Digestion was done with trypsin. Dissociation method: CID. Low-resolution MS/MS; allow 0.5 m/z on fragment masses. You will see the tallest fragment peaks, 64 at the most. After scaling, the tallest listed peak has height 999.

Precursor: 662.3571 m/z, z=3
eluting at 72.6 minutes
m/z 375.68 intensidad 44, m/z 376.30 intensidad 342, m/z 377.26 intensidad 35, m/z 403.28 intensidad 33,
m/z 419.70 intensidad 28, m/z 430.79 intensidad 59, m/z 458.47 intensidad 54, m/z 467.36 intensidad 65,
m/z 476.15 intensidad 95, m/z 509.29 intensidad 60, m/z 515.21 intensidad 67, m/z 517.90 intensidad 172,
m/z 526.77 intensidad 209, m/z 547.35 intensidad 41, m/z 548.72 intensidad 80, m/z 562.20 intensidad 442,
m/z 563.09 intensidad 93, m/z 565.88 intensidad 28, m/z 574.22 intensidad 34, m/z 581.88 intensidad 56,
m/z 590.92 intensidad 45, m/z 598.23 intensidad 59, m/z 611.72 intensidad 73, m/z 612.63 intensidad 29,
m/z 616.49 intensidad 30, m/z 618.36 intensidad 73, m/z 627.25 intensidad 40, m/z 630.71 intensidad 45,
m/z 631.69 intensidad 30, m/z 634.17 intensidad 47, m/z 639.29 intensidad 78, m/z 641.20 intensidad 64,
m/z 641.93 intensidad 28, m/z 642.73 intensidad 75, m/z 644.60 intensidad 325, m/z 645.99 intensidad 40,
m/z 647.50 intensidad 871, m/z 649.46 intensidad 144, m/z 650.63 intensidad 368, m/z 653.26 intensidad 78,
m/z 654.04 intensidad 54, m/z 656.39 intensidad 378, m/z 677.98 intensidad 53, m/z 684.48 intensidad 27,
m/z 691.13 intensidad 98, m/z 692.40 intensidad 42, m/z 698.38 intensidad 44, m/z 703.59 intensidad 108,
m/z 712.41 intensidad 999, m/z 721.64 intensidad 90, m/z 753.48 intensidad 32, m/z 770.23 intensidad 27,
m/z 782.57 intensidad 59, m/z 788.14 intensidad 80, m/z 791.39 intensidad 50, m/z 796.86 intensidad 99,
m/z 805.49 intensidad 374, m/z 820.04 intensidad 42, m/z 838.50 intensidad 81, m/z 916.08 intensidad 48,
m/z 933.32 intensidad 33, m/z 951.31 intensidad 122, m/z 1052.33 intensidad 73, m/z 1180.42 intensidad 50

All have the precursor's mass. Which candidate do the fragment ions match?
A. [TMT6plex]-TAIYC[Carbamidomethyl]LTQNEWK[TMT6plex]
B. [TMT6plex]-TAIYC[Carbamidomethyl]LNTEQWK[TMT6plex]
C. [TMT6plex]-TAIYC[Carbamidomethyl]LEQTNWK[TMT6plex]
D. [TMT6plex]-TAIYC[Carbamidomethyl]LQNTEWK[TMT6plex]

It's A: [TMT6plex]-TAIYC[Carbamidomethyl]LTQNEWK[TMT6plex]. Compare the matched b and y ions: 16 for A, 9 for B, 9 for C and 10 for D.

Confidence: confident, 99%
Peak assignments:
y1 +K[TMT6plex] 376.30
y2 +W 562.20
y3 +E 691.13
y7++ 574.22
b3 +[TMT6plex]-TAI 515.21
b5 +YC[Carbamidomethyl] 838.50
b6 +L 951.31
b6++ 476.15
b7++ +T 526.77
b9++ +QN 647.50
b10++ +E 712.41
b10-H2O++ 703.59
y6++ or b7-H2O++ 517.90
b11-H2O++ or b11-NH3++ 796.86
y4 or b11++ 805.49
parent-H2O+++ 656.39
y1 M+1 377.26
y2 M+1 563.09